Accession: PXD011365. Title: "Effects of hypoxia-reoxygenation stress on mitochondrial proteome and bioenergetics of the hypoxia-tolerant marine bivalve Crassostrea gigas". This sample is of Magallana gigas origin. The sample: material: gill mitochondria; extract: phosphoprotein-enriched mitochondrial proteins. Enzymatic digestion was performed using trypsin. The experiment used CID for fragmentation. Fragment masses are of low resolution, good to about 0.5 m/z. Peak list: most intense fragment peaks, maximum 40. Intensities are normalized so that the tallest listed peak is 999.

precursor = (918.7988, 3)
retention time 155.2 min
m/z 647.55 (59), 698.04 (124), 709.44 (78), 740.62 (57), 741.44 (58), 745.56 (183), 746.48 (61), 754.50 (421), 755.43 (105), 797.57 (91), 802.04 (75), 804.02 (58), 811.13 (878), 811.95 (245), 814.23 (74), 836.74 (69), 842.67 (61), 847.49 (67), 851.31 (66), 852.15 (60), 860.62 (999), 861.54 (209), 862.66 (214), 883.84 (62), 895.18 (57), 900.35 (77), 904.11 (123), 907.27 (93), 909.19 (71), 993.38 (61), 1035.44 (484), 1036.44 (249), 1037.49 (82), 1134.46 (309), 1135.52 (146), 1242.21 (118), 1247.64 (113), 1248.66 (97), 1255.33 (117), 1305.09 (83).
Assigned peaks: 709.44 -> y6+, 1035.44 -> y9+ +NPD, 1134.46 -> y10+ +V, 1247.64 -> y11+ +I, 647.55 -> b10++, 698.04 -> b11++ +T, 754.50 -> b12++ +L, 811.13 -> b13++ +I, 860.62 -> b14++ +V, 1255.33 -> b21++, 1305.09 -> b22++ +V, 745.56 -> b12-H2O++, 802.04 -> b13-H2O++, 1036.44 -> y9+ isotope, 1135.52 -> y10+ isotope, 1248.66 -> y11+ isotope
Putative IDs:
  C(pam)KDDVFTHLYTLIVNPDNSYVVK 35%
Measured neutral mass: 2753.375 Da